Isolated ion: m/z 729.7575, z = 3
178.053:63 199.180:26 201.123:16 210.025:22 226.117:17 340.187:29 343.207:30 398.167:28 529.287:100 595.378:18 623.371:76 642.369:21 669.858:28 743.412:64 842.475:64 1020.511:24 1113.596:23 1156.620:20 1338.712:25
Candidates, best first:
1. IIPIELGLPQGDVVTLWAPR: 0.90
Calculated monoisotopic mass: 2186.2463 Da
Error: +2.0 ppm
Explained intensity: 79%
Bonds covered: 7 of 19
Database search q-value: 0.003
From protein: Primosomal protein (RAM_04410, A0A9R0U695)
Location: 5-24
Species: Amycolatopsis mediterranei
Measured neutral mass: 2186.251 Da
Specificity: one end was not made by the enzyme
Order taken from the database: I1-L8, P9-Q10, G11-V13, A18-R20
Peak labels:
* 199.180 = a(2)+
* 201.123 = internal-VT
* 226.117 = internal-PQ
* 340.187 = internal-PIE
* 343.207 = y(3)+
* 398.167 = internal-PQGD
* 529.287 = y(4)+
* 623.371 = internal-PIELGL
* 642.369 = y(5)+
* 669.858 = y(12)++
* 743.412 = y(6)+
* 842.475 = y(7)+
* 1113.596 = y(10)+
* 1338.712 = y(12)+

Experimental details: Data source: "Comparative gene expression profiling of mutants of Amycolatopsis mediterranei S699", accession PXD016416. Sample organism: Amycolatopsis mediterranei S699. Proteome profiling compares wild type Amycolatopsis mediterranei S699 with the mutant DCO#34, which produces 24-desmethylrifamycin B, at 42 h and 96 h of growth to study how rifamycin and its analog are made. A strain that does not produce the analog serves as negative control. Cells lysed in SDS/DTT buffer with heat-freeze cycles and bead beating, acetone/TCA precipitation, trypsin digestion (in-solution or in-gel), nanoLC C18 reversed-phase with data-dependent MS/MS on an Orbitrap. Conditions of this sample: material: cells. The peptides result from digestion with trypsin. For these measurements the instrument was Q Exactive.